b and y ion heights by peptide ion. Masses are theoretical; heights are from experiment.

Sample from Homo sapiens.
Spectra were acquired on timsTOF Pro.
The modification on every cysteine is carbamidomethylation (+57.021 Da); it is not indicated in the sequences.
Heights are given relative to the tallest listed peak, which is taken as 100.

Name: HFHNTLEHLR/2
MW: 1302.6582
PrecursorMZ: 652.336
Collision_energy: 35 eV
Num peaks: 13
285.135 100 b2+
422.194 36 b3+
425.262 53 y3+
536.236 53 b4+
554.305 53 y4+
637.284 49 b5+
667.389 47 y5+
750.368 40 b6+
768.436 31 y6+
879.411 30 b7+
882.479 63 y7+
1016.470 43 b8+
1019.538 62 y8+

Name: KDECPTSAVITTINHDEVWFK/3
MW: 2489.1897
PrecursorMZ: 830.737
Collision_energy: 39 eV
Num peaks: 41
294.181 49 y2+
373.172 51 b3+
409.671 43 b7++
445.190 97 b8++
480.261 78 y3+
480.732 83 y7++
494.724 89 b9++
533.202 84 b4+
537.754 53 y8++
551.266 84 b10++
579.329 36 y4+
594.296 72 y9++
601.790 88 b11++
630.255 10 b5+
644.820 44 y10++
695.344 42 y11++
708.372 12 y5+
751.886 74 y12++
765.877 86 b14++
801.420 62 y13++
818.335 50 b7+
823.398 43 y6+
836.938 39 y14++
889.372 58 b8+
891.920 73 b16++
930.978 51 y16++
956.441 74 b17++
960.457 28 y7+
979.505 47 y17++
988.440 21 b9+
1005.975 100 b18++
1059.520 26 y18++
1074.500 34 y8+
1099.015 52 b19++
1101.525 10 b10+
1124.041 76 y19++
1172.549 21 b20++
1181.555 39 y20++
1187.584 66 y9+
1202.572 62 b11+
1288.632 27 y10+

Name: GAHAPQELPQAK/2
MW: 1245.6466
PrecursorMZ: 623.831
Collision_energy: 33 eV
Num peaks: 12
218.150 42 y2+
266.125 72 b3+
337.162 60 b4+
443.261 100 y4+
556.345 40 y5+
562.273 6 b6+
685.388 22 y6+
691.316 34 b7+
804.400 31 b8+
813.446 15 y7+
910.499 76 y8+
981.536 33 y9+

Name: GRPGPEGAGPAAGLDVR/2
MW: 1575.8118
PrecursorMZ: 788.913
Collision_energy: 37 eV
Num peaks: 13
274.187 100 y2+
559.320 49 y5+
594.299 51 b6+
630.357 42 y6+
651.321 51 b7+
722.358 47 b8+
779.379 19 b9+
798.447 11 y8+
947.469 63 b11+
983.527 10 y11+
1018.506 21 b12+
1303.639 30 b15+
1363.696 51 y15+